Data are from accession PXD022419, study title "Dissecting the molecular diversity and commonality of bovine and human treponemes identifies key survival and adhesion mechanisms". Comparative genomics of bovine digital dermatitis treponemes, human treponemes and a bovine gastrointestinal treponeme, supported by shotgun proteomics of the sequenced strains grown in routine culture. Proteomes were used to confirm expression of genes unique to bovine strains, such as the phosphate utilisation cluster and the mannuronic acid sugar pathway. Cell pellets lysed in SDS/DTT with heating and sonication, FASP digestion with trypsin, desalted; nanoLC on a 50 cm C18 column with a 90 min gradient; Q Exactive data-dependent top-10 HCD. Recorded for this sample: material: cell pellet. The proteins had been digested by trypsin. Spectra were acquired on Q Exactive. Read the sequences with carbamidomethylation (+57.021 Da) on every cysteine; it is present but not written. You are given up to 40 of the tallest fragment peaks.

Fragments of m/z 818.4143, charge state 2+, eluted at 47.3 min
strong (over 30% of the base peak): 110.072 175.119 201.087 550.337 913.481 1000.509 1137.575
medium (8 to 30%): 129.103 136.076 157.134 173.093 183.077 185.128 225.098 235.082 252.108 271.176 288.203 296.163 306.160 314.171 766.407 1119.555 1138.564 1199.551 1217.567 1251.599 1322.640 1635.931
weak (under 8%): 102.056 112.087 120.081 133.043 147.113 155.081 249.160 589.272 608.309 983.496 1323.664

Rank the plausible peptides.
EALANHSFTDYVIR
Estimated probability: 0.99

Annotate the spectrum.
m/z 175.119: y1+
m/z 288.203: y2+
m/z 550.337: y4+
m/z 766.407: y6+
m/z 913.481: y7+
m/z 1000.509: y8+
m/z 1137.575: y9+
m/z 1251.599: y10+
m/z 1322.640: y11+
m/z 201.087: b2+
m/z 314.171: b3+
m/z 271.176: y2-NH3+
m/z 983.496: y8-NH3+
m/z 1119.555: y9-H2O+
m/z 183.077: b2-H2O+
m/z 296.163: b3-H2O+
m/z 102.056: a1+
m/z 173.093: a2+
m/z 157.134: int(AL-CO)
m/z 185.128: int(AL)
m/z 225.098: int(HS)
m/z 252.108: int(NH)
m/z 110.072: imm. H
m/z 112.087: imm. R-NH3
m/z 120.081: imm. F
m/z 136.076: imm. Y

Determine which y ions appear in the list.
y1, y2, y4, y6, y7, y8, y9, y10 and y11.

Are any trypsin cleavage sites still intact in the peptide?
No missed sites.

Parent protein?
Probable endolytic peptidoglycan transglycosylase RlpA (rlpA, A0AA87NSI9, Treponema medium), residues 295 to 308.